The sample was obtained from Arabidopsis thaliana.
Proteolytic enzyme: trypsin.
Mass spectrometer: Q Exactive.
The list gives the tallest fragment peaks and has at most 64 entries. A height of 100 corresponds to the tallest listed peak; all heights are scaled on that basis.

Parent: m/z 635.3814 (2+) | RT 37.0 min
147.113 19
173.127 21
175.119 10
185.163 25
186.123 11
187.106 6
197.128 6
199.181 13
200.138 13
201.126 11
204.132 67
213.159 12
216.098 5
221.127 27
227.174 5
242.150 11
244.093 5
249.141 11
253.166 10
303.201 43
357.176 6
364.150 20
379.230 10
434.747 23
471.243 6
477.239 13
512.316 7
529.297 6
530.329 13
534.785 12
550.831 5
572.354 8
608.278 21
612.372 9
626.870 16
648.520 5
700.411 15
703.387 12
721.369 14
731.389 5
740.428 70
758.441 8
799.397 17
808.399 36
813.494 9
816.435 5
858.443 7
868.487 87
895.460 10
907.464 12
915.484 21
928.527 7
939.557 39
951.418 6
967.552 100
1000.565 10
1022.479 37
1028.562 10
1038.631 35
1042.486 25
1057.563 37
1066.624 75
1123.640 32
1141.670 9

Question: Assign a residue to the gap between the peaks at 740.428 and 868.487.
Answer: It works out to 128.059, which fits glutamine (Q) (residue mass 128.059).

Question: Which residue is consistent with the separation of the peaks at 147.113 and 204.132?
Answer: The gap equals 57.019 and corresponds to glycine (G), which has a residue mass of 57.021.

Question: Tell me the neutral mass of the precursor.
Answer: 1268.748 Da, found by subtracting 1.00728 from the m/z and multiplying the difference by 2.

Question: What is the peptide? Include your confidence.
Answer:
1) IRLELDQVVGK, almost certain

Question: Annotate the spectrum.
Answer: {"y1": 147.113, "y2-H2O": 186.123, "y2-NH3": 187.106, "y2": 204.132, "internal DQ-CO": 216.098, "internal DQ": 244.093, "b2-NH3": 253.166, "y3": 303.201, "internal LDQ": 357.176, "b7 2+": 434.747, "internal LELD": 471.243, "b4": 512.316, "y5": 530.329, "prec-NH3 2+": 626.870, "b6": 740.428, "y7": 758.441, "b7": 868.487, "a8": 939.557, "b8": 967.552, "y9": 1000.565, "a9": 1038.631, "b9": 1066.624, "b10": 1123.640}

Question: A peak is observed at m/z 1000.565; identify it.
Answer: The annotation at m/z 1000.565 is y9, which stands for the last 9 residues (LELDQVVGK), charge 1+.

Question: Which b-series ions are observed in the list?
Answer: b4, b6, b7, b8, b9 and b10.

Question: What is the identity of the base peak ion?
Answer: That's b8 at m/z 967.552, in other words the first 8 residues (IRLELDQV), charge 1+.

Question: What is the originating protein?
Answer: Cytochrome P450, family 706, subfamily A, polypeptide 1 (CYP706A1, F4JLY4), residues 381 to 391 (not unique: other genes encoding it, 4).